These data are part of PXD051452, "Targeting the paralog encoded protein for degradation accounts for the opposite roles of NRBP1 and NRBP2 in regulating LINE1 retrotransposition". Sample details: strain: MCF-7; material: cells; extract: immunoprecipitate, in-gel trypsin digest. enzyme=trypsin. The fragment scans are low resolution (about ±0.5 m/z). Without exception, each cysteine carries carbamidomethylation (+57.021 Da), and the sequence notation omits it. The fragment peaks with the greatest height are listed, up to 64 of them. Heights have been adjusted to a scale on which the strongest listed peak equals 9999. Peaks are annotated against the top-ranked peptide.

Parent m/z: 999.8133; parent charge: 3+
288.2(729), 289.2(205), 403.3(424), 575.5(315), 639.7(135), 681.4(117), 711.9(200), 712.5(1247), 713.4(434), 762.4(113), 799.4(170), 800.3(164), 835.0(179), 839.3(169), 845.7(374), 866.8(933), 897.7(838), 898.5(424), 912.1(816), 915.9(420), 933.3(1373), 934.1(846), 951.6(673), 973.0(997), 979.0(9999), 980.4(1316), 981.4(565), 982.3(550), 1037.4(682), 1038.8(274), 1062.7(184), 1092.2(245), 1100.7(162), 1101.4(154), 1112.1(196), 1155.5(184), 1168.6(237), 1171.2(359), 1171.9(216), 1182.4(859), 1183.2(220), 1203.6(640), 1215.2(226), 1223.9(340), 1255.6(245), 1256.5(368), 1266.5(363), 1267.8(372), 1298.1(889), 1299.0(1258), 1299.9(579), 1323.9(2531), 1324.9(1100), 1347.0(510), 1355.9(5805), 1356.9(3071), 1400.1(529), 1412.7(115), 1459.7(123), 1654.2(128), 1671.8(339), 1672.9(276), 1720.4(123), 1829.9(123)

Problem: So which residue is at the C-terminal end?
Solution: R (arginine).

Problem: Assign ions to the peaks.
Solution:
- 403.3: y3
- 575.5: y5
- 712.5: y6
- 897.7: y8
- 1168.6: y11
- 980.4: y17++
- 1182.4: y20++
- 1299.0: y22++
- 866.8: y22+++
- 933.3: y24+++
- 1829.9: b15
- 1298.1: b23++
- 1355.9: b24++
- 951.6: y9-NH3
- 713.4: y6 isotope
- 898.5: y8 isotope

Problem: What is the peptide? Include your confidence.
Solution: AEAESM[Oxidation]YQIKYEELQSLAGKHGDDLR
Estimated confidence: 99%